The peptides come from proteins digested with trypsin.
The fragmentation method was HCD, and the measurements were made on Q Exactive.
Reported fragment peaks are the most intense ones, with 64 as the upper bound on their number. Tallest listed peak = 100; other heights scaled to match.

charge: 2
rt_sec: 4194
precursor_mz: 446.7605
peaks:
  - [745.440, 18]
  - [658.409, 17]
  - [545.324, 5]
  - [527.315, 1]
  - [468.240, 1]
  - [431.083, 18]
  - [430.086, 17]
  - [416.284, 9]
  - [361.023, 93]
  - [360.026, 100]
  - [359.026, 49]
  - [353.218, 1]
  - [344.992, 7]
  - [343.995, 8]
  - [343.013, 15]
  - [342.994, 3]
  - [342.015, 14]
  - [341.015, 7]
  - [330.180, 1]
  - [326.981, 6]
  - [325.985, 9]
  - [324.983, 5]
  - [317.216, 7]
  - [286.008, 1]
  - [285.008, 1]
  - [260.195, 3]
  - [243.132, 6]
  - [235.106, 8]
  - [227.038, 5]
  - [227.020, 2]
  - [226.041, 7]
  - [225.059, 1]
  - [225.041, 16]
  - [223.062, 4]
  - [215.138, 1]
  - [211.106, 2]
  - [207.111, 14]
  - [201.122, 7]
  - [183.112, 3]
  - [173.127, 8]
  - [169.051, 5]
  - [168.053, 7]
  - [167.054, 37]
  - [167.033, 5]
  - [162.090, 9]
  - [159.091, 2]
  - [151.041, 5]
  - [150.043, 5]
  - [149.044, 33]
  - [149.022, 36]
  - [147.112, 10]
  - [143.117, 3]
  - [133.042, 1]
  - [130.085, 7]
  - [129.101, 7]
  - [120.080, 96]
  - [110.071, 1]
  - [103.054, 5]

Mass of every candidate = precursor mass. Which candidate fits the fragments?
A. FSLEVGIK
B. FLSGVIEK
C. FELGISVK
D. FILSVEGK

The answer is A, FSLEVGIK. b and y ions that find a matching peak: 8 for A, 3 for B, 2 for C and 2 for D.

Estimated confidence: very high, 99%
Fragment matches: 120.080 (F immonium), 129.101 (y1-H2O), 130.085 (y1-NH3), 147.112 (y1), 207.111 (a2), 235.106 (b2), 260.195 (y2), 317.216 (y3), 330.180 (b3-H2O), 416.284 (y4), 527.315 (y5-H2O), 545.324 (y5), 658.409 (y6), 745.440 (y7)